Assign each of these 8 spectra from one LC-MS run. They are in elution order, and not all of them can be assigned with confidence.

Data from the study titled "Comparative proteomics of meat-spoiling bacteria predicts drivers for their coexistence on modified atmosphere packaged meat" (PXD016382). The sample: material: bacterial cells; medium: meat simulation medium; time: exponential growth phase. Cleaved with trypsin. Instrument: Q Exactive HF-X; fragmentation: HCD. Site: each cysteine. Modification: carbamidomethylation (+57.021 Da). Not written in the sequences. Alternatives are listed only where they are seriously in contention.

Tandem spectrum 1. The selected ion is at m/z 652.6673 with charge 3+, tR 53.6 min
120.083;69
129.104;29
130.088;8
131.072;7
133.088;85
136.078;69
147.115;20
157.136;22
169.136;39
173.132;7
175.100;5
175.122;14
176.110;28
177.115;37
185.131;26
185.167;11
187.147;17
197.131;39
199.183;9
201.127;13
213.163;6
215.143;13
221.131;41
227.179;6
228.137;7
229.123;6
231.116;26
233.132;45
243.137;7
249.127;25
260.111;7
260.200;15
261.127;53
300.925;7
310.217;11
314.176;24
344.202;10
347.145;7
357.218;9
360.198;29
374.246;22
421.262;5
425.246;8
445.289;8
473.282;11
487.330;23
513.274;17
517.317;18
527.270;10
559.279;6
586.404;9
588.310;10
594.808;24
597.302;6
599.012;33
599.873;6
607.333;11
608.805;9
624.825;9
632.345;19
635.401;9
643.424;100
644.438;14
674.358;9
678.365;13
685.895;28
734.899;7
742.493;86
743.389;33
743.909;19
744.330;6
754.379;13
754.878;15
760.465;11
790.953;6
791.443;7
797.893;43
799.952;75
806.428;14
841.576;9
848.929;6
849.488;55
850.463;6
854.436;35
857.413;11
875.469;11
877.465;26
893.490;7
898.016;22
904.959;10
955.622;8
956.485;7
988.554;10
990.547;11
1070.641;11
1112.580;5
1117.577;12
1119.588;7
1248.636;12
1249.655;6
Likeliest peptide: FTLSCVMEIDKN(deam)GSVVR [fairly confident, 95%]
Annotated peaks:
  120.08 immonium F
  175.12 y1
  221.13 a2
  231.12 b2-H2O
  249.13 b2
  344.20 b3-H2O
  517.32 y5
  624.83 y11 2+
  632.35 y6
  674.36 y12 2+
  754.38 y13 2+
  754.88 y13 2+ 13C
  797.89 y14 2+
  854.44 y15 2+
  875.47 y8
  904.96 y16 2+
  988.55 y9
  1248.64 y11

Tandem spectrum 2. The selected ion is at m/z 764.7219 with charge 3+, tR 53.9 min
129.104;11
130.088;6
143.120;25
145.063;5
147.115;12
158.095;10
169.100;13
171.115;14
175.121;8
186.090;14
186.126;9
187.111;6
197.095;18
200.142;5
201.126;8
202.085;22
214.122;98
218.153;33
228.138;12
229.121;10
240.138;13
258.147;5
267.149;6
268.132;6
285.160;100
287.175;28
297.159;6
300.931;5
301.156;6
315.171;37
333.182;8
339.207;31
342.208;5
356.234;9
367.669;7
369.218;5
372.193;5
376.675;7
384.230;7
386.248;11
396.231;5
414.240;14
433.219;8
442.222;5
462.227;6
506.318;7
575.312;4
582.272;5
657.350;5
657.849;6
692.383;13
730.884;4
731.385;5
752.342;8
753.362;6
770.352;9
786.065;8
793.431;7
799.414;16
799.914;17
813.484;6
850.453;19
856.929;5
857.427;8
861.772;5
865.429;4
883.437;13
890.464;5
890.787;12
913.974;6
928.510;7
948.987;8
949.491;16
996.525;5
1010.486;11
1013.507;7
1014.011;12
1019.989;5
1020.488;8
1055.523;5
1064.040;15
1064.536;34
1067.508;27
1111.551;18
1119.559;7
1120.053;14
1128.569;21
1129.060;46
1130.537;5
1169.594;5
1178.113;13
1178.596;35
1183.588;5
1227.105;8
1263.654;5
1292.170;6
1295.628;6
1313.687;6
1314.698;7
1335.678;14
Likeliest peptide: HTQSQSTLLDLGCGTGEFALR selected as M+1 [confident, 99%]
Annotated peaks:
  158.10 y1-NH3
  175.12 y1
  376.68 b7-H2O 2+
  433.22 b8-H2O 2+
  442.22 b8 2+
  506.32 y4
  582.27 b5
  692.38 y6
  752.34 b7-H2O
  770.35 b7
  793.43 y7
  850.45 y8
  865.43 b8-H2O
  883.44 b8
  996.53 b9
  1010.49 y9
  1067.51 y10
  1111.55 b10
  1263.65 b12-H2O
  1295.63 y12

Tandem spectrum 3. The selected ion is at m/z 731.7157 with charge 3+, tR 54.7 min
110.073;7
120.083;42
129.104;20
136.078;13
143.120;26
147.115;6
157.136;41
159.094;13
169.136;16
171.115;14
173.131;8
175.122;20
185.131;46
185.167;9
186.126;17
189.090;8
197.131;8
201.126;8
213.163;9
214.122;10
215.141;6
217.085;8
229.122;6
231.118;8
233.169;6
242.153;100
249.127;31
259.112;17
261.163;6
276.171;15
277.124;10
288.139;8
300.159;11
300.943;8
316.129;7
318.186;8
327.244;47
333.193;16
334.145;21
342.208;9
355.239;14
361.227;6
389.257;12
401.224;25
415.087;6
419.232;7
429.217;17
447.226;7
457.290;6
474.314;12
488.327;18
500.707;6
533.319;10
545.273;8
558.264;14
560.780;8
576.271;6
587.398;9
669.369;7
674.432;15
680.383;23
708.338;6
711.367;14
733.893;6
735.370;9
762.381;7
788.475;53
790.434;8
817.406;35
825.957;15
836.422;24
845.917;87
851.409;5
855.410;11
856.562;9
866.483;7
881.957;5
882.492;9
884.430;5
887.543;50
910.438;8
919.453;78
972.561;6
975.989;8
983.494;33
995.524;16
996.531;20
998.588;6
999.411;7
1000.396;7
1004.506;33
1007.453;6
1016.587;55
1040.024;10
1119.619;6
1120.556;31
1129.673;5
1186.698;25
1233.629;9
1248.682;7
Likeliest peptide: LAGLFGPDSTLHFTTTAEGTR selected as M+1 [confident, 99%]
Annotated peaks:
  110.07 immonium H
  120.08 immonium F
  143.12 internal GL-CO
  157.14 a2
  171.12 internal GL
  175.12 y1
  185.13 b2
  189.09 internal ST
  197.13 internal TL-H2O
  215.14 internal TL
  231.12 internal FT-H2O
  233.17 internal LF-CO
  242.15 b3
  249.13 internal FT
  261.16 internal LF
  276.17 y2
  318.19 internal GLF
  327.24 a4
  333.19 y3
  355.24 b4
  560.78 y10 2+
  711.37 y13 2+
  735.37 y7
  817.41 y15 2+
  836.42 y8
  845.92 y16 2+
  919.45 y17 2+
  975.99 y18 2+
  983.49 y9
  1004.51 y19 2+
  1040.02 y20 2+
  1120.56 y10
  1233.63 y11

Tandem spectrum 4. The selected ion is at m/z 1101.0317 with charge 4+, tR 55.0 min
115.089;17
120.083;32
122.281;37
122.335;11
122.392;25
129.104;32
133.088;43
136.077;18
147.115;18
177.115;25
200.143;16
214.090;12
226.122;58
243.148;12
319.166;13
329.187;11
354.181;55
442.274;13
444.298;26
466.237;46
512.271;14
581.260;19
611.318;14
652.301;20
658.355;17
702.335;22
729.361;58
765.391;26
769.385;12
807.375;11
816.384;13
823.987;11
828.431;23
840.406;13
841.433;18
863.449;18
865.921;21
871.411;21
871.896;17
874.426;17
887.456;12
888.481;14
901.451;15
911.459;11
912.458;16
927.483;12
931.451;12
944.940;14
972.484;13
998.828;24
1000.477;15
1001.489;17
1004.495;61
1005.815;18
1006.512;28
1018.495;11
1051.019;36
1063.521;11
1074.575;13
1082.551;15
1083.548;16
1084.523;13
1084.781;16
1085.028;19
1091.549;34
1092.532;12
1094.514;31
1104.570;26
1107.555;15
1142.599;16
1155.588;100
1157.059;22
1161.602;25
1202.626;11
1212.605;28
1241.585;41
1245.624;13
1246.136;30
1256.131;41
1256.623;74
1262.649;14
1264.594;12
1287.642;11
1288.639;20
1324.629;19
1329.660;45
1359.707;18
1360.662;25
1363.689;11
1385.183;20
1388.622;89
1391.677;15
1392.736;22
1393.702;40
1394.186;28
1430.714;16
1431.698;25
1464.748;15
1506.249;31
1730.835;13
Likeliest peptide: AKELSETDGYFM(ox)PQQFSNPSNPAIHETTTGPEILADFGDK selected as M+2 [confident, 98%]
Annotated peaks:
  120.08 immonium F
  129.10 y1-H2O
  136.08 immonium Y
  147.12 y1
  200.14 b2
  319.17 y3
  329.19 b3
  354.18 internal PQQ
  442.27 b4
  466.24 y4
  512.27 b5-NH3
  581.26 y5
  652.30 y6
  658.36 b6
  702.34 internal PQQFSN
  765.39 y7
  807.38 b14 2+
  865.92 y16 2+
  871.41 b15 2+
  874.43 b8
  931.45 b9
  944.94 b16 2+
  1004.50 y28 3+
  1006.51 y19 2+
  1094.51 b10
  1104.57 y10
  1155.59 y22 2+
  1161.60 y11
  1212.61 y23 2+
  1241.59 b11
  1245.62 y12-NH3
  1256.13 y24 2+
  1256.62 y24 2+ 13C
  1262.65 y12
  1324.63 b12-CH4SO
  1329.66 y25 2+
  1363.69 y13
  1385.18 y26-NH3 2+
  1388.62 b12
  1393.70 y26 2+
  1464.75 y14
  1506.25 y28 2+
  1730.84 y16

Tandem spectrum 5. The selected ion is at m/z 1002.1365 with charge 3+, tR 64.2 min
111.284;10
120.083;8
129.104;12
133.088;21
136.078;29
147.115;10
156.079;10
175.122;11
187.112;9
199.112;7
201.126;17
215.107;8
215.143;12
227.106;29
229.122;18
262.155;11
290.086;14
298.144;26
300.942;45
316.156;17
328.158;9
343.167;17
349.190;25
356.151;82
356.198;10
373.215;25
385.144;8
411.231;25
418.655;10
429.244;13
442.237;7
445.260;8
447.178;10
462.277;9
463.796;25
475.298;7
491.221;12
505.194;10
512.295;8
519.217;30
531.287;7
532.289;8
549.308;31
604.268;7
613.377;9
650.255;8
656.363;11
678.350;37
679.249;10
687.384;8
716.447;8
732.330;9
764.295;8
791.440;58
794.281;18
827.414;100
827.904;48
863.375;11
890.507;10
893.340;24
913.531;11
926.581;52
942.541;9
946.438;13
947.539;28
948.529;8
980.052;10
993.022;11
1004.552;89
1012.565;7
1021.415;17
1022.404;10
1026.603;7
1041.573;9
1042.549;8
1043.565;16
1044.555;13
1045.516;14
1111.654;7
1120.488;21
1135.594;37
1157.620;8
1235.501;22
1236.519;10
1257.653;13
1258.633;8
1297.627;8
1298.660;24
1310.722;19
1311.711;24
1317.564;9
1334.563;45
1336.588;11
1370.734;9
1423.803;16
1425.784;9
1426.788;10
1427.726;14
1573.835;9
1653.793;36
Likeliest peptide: CEPYEDVQVDVP(ox)EEYMGGVIESLSSR selected as M+1 [fairly confident, 90%]
Annotated peaks:
  136.08 immonium Y
  175.12 y1
  262.16 y2
  290.09 b2
  328.16 internal DVP(ox)
  343.17 internal DVQ
  349.19 y3
  429.24 internal VIES
  442.24 internal DVQV
  462.28 y4
  519.22 internal EPYE
  532.29 y5-NH3
  549.31 y5
  604.27 internal PYEDV
  678.35 y6
  679.25 b5
  732.33 internal PYEDVQ
  791.44 y7
  794.28 b6
  890.51 y8
  893.34 b7
  947.54 y9
  1004.55 y10
  1021.42 b8
  1120.49 b9
  1135.59 y11
  1235.50 b10
  1298.66 y12
  1317.56 b11-NH3
  1334.56 b11
  1427.73 y13

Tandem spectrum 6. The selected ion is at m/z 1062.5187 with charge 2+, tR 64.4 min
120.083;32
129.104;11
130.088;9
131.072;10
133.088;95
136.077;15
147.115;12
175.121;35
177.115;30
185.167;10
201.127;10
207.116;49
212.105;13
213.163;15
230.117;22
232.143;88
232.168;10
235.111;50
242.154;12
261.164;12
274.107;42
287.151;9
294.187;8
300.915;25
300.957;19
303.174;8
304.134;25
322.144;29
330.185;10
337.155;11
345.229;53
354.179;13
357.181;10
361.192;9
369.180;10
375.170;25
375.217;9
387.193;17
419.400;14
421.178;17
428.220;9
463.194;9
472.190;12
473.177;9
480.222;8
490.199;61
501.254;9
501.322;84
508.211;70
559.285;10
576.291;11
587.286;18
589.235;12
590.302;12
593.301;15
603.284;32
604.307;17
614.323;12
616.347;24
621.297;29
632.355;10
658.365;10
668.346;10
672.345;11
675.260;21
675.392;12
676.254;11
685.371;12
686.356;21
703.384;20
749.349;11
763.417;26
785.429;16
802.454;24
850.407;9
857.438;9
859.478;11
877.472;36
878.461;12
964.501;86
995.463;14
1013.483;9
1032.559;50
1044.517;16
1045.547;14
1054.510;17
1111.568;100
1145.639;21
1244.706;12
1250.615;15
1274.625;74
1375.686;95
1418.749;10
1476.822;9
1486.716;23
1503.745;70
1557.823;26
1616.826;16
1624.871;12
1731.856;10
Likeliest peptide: SFSADIQTYFSNFN(deam)GVIGR [confident, 99%]
Annotated peaks:
  120.08 immonium F
  136.08 immonium Y
  175.12 y1
  185.17 internal VI-CO
  207.12 a2
  212.11 internal QT-H2O
  213.16 internal VI
  230.12 internal QT
  232.14 y2
  235.11 b2
  242.15 internal IQ
  274.11 internal SAD
  304.13 b3-H2O
  322.14 b3
  345.23 y3
  357.18 internal DIQ
  375.17 b4-H2O
  387.19 internal SADI
  421.18 internal FSAD
  428.22 internal ADIQ
  490.20 b5-H2O
  501.32 y5
  508.21 b5
  593.30 a6
  603.28 b6-H2O
  616.35 y6
  621.30 b6
  749.35 b7
  763.42 y7
  850.41 b8
  877.47 y8
  964.50 y9
  995.46 b9-H2O
  1111.57 y10
  1274.63 y11
  1375.69 y12
  1486.72 y13-NH3
  1503.75 y13
  1616.83 y14
  1731.86 y15

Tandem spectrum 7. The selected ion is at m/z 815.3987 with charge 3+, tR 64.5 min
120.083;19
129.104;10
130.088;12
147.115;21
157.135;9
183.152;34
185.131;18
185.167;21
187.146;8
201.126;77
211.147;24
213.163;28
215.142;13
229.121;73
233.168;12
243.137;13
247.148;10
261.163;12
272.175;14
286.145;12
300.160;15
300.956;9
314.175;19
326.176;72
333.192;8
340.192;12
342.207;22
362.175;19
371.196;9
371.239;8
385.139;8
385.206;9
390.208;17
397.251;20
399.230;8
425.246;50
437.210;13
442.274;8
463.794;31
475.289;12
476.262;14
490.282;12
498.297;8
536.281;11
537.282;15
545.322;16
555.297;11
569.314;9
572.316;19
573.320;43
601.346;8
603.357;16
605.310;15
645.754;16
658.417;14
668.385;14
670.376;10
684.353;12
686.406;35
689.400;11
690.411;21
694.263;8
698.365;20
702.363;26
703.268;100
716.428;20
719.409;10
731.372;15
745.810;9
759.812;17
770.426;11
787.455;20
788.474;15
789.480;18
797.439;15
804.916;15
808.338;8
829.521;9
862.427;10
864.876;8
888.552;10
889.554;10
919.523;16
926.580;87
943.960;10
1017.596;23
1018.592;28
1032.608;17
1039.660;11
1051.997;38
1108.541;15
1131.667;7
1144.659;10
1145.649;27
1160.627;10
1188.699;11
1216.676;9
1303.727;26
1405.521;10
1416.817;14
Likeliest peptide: DLLSEYDFPGDDIPIIQGSALK with a calcium ion in place of two protons (+37.947 Da) (unlocalised) [fairly confident, 90%]
Annotated peaks:
  120.08 immonium F
  129.10 y1-H2O
  130.09 y1-NH3
  147.12 y1
  201.13 a2
  229.12 b2
  326.18 internal DIP
  342.21 b3
  463.79 y9 2+
  475.29 y5
  603.36 y6
  731.37 y14 2+
  804.92 y15 2+
  829.52 y8
  862.43 y16 2+
  926.58 y9
  943.96 y17 2+
  1039.66 y10
  1052.00 y19 2+
  1108.54 y20 2+
  1405.52 b12

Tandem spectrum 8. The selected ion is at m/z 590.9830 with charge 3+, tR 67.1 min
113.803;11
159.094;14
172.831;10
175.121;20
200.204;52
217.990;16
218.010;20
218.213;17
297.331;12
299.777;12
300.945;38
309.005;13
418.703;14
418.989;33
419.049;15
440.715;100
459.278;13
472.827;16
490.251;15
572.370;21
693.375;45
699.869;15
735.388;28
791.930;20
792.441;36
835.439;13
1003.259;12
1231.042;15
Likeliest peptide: TSLAAGLLDVVAYNVAR with a calcium ion in place of two protons (+37.947 Da) (unlocalised) [tentative, 40%]
Annotated peaks:
  175.12 y1
  459.28 y4
  693.38 y6
  699.87 y13 2+
  735.39 y14 2+
  791.93 y15 2+
  792.44 y7
  835.44 y16 2+